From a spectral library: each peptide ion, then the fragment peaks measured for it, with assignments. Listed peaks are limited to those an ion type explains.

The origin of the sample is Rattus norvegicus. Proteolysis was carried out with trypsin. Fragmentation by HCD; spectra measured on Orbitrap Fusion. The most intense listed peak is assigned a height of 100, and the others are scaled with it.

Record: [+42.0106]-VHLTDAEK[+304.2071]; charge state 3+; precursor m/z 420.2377
- 173.092[3] [int. AE-CO]
- 201.087[3] [int. AE]
- 226.164[10] [y(1)^2]
- 238.137[6] [b(4)-H2O^2]
- 251.150[35] [a(2)]
- 261.135[76] [b(2)-H2O]
- 279.145[54] [b(2)]
- 281.680[5] [y(2)-H2O^2]
- 305.214[39] [tag ion]
- 316.114[2] [int. DAE]
- 330.166[3] [int. LTD]
- 352.198[3] [int. HLT]
- 364.234[2] [a(3)]
- 374.219[14] [b(3)-H2O]
- 392.229[12] [b(3)]
- 401.203[2] [int. LTDA]
- 451.320[100] [y(1)]
- 467.225[11] [int. HLTD]
- 475.266[7] [b(4)-H2O]
- 493.277[3] [b(4)]
- 562.352[14] [y(2)-H2O]
- 580.362[8] [y(2)]
- 590.293[17] [b(5)-H2O]
- 608.304[9] [b(5)]
- 661.331[2] [b(6)-H2O]
Posterior probability: 0.99

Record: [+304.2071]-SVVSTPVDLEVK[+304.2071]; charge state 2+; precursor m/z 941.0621
- 305.214[42] [tag ion]
- 312.155[17] [int. PVD]
- 364.251[8] [a(1)]
- 392.246[52] [b(1)]
- 451.320[100] [y(1)]
- 463.320[16] [a(2)]
- 473.303[11] [b(2)-H2O]
- 491.315[62] [b(2)]
- 550.388[45] [y(2)]
- 554.282[10] [int. PVDLE]
- 562.388[8] [a(3)]
- 590.383[62] [b(3)]
- 653.350[7] [int. PVDLEV]
- 659.404[8] [b(4)-H2O]
- 677.415[39] [b(4)]
- 679.431[22] [y(3)]
- 750.467[7] [a(5)]
- 760.452[32] [b(5)-H2O]
- 778.462[42] [b(5)]
- 792.515[33] [y(4)]
- 907.541[16] [y(5)]
- 932.056[5] [precursor-H2O^2]
- 946.589[5] [a(7)]
- 974.585[8] [b(7)]
- 1089.610[21] [b(8)]
- 1103.663[49] [y(7)]
- 1202.694[9] [b(9)]
- 1204.708[7] [y(8)]
- 1291.740[12] [y(9)]
- 1331.739[12] [b(10)]
- 1430.802[7] [b(11)]
Posterior probability: 0.99